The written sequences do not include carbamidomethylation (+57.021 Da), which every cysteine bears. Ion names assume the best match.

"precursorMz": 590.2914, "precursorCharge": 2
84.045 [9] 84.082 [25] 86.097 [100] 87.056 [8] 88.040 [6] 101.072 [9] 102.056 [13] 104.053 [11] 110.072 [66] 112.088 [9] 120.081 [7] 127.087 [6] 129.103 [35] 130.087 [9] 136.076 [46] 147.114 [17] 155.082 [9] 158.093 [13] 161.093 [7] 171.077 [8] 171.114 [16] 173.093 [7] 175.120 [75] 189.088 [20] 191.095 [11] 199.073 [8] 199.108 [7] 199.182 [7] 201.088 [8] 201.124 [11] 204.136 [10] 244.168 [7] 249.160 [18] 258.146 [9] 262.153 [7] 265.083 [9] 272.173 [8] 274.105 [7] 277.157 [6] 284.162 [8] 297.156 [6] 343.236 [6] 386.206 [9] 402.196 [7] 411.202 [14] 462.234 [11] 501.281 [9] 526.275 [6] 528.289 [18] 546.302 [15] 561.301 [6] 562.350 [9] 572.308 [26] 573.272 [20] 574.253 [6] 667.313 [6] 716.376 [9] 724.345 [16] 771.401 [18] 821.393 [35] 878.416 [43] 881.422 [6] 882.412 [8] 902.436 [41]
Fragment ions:
| m/z | ion |
|---|---|
| 175.120 | y1 |
| 667.313 | y5 |
| 724.345 | y6 |
| 821.393 | y7 |
| 411.202 | y7(2+) |
| 878.416 | y8 |
| 189.088 | b2 |
| 158.093 | y1-NH3 |
| 402.196 | y7-H2O(2+) |
| 171.077 | b2-H2O |
| 284.162 | b3-H2O |
| 161.093 | a2 |
| 258.146 | internal SLG |
| 86.097 | imm L/I |
| 87.056 | imm N |
| 112.088 | imm R-NH3 |
| 136.076 | imm Y |
Proposed sequence: TSLGPGTYNNR, 0.99
Modified residues: none; Molecular formula: C49H78N16O18; Monoisotopic mass: 1178.5680 Da; Mass error: +0.2 ppm; Explained intensity: 41%; Cleavages seen: 6 of 10; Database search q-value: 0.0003; Neutral mass: 1178.568 Da; Order taken from the database: T1-S2, T7-N10

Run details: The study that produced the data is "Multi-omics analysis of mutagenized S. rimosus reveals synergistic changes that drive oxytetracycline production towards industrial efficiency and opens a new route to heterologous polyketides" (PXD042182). Source species: Streptomyces rimosus subsp. rimosus. Recorded for this sample: material: cells. Enzyme used for proteolysis: trypsin. Instrument used: Q Exactive HF. Fragment m/z values are singly charged equivalents where a charge could be assigned, and as recorded otherwise.